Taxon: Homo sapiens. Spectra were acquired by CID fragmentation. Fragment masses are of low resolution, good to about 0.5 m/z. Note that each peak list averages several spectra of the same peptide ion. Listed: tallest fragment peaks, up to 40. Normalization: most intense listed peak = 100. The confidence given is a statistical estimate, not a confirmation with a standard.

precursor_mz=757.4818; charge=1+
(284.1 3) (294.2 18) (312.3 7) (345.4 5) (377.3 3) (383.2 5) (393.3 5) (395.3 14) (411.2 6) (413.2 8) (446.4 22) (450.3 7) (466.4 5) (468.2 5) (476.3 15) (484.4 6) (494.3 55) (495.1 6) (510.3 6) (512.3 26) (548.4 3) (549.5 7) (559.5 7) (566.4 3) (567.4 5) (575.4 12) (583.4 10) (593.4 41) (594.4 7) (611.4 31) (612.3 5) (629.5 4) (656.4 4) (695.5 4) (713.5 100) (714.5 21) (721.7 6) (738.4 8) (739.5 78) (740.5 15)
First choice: TPITVVK (very high)
Matched intensity: 49%; Backbone bonds with an ion: 3 of 6; Protein: Gelsolin (GSN, P06396); Order not fixed by the main ion series: T1-I3, T4-V5
Labelled peaks: 395.3: b(4)-H2O, 446.4: y(4), 494.3: b(5)-H2O, 495.1: b(5)-H2O iso1, 512.3: b(5), 583.4: a(6), 593.4: b(6)-H2O, 594.4: b(6)-H2O iso1, 611.4: b(6), 612.3: b(6) iso1, 739.5: precursor-H2O